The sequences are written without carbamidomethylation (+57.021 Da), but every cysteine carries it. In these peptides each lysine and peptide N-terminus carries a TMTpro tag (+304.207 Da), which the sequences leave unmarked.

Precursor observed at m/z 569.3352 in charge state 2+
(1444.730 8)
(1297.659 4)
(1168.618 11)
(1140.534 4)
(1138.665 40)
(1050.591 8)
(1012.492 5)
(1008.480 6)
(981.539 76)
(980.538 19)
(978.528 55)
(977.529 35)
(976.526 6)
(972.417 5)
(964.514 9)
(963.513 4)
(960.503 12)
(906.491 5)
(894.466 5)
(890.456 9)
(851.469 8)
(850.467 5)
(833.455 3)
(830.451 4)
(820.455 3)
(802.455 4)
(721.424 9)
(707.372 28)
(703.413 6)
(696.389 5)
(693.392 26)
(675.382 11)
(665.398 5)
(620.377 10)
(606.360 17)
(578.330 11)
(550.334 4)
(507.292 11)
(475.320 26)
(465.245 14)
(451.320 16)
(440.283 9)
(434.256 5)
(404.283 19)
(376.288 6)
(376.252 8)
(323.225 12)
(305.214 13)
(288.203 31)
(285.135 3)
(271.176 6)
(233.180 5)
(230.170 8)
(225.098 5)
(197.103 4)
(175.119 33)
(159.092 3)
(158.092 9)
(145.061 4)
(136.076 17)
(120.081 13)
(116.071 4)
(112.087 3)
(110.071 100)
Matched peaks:
175.119  y1
288.203  y2
376.252  b1
507.292  b2
620.377  b3
721.424  b4
850.467  b5
158.092  y1-NH3
271.176  y2-NH3
703.413  b4-H2O
112.087  imm(R-NH3)
305.214  cleaved tag
Proposed peptide: AMLTELR
Est. probability: 90%
PTMs: only the fixed ones
Elemental formula: C43[13C]7H89N11[15N]2O14S
Monoisotopic mass: 1136.6548 Da
Explained intensity: 16%
Bond coverage: 6 of 6
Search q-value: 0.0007

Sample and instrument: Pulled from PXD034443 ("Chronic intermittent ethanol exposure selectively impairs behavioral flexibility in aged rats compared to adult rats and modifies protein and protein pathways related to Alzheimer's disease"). Material from Rattus norvegicus was analysed. Peptides were generated by digestion with trypsin. Spectrometer: Q Exactive HF.